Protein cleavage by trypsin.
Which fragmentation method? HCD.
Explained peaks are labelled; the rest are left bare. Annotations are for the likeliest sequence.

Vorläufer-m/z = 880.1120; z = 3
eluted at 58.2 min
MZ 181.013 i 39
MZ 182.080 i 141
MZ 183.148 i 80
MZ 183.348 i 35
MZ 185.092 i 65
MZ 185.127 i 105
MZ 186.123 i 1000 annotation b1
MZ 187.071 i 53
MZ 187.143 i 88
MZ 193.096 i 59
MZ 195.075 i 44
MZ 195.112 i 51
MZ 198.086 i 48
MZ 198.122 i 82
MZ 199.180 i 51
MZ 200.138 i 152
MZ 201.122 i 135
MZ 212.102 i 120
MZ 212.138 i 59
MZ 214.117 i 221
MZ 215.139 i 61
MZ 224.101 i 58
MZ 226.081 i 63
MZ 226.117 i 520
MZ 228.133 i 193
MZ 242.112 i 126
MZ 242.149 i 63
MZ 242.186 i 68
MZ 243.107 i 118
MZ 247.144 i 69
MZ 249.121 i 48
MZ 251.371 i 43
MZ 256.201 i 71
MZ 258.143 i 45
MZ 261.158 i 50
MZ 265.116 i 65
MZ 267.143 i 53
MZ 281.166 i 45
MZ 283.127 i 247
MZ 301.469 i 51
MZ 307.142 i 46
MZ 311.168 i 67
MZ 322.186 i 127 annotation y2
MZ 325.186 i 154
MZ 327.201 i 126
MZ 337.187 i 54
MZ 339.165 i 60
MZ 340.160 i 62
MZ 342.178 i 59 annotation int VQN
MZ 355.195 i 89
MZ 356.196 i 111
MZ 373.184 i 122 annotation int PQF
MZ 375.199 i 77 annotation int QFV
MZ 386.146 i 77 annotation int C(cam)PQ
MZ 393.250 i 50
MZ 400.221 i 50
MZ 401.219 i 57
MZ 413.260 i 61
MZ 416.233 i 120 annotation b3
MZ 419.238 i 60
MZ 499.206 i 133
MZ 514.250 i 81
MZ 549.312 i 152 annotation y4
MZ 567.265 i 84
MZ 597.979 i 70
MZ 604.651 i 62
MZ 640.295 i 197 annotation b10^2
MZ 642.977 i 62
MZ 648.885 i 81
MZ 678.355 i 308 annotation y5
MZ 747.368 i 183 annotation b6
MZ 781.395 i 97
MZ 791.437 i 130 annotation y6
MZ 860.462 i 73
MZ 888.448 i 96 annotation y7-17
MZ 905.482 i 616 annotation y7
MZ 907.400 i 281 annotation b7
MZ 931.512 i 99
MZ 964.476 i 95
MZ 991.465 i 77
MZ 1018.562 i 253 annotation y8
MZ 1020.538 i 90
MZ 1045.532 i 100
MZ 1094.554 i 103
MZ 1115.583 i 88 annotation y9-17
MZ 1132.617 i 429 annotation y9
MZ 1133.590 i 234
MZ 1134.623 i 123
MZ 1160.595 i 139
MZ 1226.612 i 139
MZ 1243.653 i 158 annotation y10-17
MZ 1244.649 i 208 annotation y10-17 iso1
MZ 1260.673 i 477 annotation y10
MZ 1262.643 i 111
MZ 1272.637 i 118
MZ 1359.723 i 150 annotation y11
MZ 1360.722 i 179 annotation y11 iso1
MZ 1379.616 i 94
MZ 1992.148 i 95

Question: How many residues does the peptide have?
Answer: The peptide has 21 residues.

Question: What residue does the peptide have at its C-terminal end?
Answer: R, that is, arginine.

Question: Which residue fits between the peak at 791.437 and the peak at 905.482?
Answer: Peak-to-peak difference 114.045; matches asparagine (N), residue mass 114.043.

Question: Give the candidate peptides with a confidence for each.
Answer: (cam)-KMVTTEC(cam)PQFVQNINIENLFR, probability 85%